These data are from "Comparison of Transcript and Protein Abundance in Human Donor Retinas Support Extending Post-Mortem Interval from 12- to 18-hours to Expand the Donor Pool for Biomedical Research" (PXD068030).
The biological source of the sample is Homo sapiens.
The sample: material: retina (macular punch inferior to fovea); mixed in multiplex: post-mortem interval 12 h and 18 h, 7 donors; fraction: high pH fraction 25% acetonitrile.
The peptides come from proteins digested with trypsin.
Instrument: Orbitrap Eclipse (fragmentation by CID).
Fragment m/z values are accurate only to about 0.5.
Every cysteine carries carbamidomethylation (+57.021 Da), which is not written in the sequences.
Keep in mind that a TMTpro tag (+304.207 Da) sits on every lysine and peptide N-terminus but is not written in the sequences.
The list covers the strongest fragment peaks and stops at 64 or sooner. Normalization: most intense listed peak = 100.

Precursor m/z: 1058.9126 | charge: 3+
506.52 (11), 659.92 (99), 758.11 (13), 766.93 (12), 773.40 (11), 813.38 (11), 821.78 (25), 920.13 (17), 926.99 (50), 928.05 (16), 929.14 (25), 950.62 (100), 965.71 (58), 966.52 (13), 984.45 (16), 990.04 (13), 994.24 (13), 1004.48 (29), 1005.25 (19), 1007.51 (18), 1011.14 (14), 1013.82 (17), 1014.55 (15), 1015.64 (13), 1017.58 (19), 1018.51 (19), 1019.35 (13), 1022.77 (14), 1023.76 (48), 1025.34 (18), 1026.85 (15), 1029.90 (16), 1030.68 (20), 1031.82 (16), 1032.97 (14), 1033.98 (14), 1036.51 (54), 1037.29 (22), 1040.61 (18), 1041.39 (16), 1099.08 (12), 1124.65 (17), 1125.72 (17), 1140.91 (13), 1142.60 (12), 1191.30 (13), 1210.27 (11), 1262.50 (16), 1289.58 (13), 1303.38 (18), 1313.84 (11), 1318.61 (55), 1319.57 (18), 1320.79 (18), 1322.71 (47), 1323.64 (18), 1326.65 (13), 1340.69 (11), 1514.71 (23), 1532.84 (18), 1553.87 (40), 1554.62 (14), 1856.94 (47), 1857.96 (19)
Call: AALGPPAGTGGPAPLQPVPPTPAQTEQPPR (0.90)
Modified residues: only the fixed ones
Formula: C136[13C]7H229N37[15N]2O42
Monoisotopic mass: 3173.7158 Da
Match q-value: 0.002
Organism: Homo sapiens
Precursor neutral mass: 3173.716 Da
What each peak is: 659.92 y12^2, 758.11 b15-H2O^2 or y14^2, 766.93 b15^2, 821.78 y15^2 or b16-H2O^2, 920.13 b18-H2O^2, 926.99 y17^2, 929.14 b18^2, 1011.14 y19^2, 1030.68 y20-H2O^2, 1040.61 b9, 1124.65 y10, 1318.61 y12, 1319.57 y12 13C, 1322.71 b13, 1323.64 b13 13C, 1514.71 y14, 1532.84 b15, 1856.94 b18, 1857.96 b18 13C